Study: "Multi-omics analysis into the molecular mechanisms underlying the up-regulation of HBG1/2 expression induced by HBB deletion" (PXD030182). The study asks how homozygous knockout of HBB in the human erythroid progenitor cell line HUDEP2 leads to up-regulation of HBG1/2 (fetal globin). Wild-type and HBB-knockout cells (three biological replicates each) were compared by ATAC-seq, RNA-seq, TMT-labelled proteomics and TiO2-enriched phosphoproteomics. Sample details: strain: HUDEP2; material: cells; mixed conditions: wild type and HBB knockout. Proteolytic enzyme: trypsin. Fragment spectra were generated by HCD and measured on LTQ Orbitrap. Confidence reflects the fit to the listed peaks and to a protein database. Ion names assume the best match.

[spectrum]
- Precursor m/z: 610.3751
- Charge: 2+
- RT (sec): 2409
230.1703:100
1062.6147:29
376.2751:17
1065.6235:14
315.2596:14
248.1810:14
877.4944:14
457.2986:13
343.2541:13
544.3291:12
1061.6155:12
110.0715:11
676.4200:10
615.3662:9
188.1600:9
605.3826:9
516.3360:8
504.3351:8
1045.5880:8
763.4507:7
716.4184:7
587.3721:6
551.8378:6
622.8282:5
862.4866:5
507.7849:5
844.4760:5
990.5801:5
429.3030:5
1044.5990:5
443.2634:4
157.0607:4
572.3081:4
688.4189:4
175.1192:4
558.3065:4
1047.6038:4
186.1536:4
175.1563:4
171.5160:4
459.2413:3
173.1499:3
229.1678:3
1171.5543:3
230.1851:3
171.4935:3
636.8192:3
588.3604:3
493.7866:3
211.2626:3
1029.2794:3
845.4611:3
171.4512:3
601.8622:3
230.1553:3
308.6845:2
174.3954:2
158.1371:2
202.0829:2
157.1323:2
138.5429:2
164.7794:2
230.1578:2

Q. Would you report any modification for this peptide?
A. Yes: a TMT 6/10/11-plex tag on the N-terminus and a TMT 6/10/11-plex tag on K7.

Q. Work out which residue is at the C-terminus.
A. Lysine (K)

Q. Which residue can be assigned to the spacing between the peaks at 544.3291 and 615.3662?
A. The interval measures 71.0371 and matches alanine (A), residue mass 71.0371.

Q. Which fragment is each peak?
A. 376.2751 (y1 +K[TMT6plex]), 504.3351 (y2 +Q), 605.3826 (y3 +T), 676.4200 (y4 +A), 763.4507 (y5 +S), 877.4944 (y6 +N), 343.2541 (b1 +[TMT6plex]-L), 457.2986 (b2 +N), 544.3291 (b3 +S), 615.3662 (b4 +A), 716.4184 (b5 +T), 844.4760 (b6 +Q), 587.3721 (y3-H2O), 588.3604 (y3-NH3), 315.2596 (a1), 429.3030 (a2), 516.3360 (a3), 688.4189 (a5), 601.8622 (parent-NH3++), 230.1703 (tag ion)

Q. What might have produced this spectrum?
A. [TMT6plex]-LNSATQK[TMT6plex]
Match confidence: 99%

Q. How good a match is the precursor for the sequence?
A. The calculated m/z comes out at 610.3742, for an error of +1.5 ppm.

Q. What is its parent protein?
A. Pre-mRNA-splicing factor 18 (PRPF18, Q99633), residues 218 to 224.

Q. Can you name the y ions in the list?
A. y1, y2, y3, y4, y5 and y6.

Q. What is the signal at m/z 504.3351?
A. Ion y2 is the peak at m/z 504.3351: the last 2 residues (QK), charge 1+.